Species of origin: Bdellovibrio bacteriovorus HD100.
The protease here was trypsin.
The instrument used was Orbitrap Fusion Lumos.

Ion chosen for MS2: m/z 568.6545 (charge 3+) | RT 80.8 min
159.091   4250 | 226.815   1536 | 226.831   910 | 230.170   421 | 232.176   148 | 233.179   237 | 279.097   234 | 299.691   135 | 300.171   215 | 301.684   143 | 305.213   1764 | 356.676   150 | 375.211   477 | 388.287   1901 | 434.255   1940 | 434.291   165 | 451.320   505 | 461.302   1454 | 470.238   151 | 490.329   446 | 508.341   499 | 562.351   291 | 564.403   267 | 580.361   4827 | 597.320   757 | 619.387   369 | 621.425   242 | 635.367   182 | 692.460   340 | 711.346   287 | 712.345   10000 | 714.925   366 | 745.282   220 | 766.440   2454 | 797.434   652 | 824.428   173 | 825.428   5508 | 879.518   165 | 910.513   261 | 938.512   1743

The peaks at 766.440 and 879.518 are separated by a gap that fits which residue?
Peak-to-peak difference 113.078; matches leucine or isoleucine (L/I), residue mass 113.084.

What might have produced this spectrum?
(tmtpro)-EYDLLWK(tmtpro)E (0.99)

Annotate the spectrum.
159.091: imm(W)
279.097: internal YD
300.171: internal LW
305.213: whole tag
375.211: y3-NH3++
434.255: b1+
562.351: y2-H2O+
580.361: y2+
597.320: b2+
619.387: internal WK(tmtpro)
712.345: b3+
766.440: y3+
797.434: a4+
825.428: b4+
879.518: y4+
910.513: a5+
938.512: b5+

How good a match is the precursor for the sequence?
Theory gives m/z 568.6548; the error is then -0.6 ppm.

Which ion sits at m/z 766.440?
The peak at m/z 766.440 belongs to y3+, i.e. the last 3 residues (WKE), charge 1+.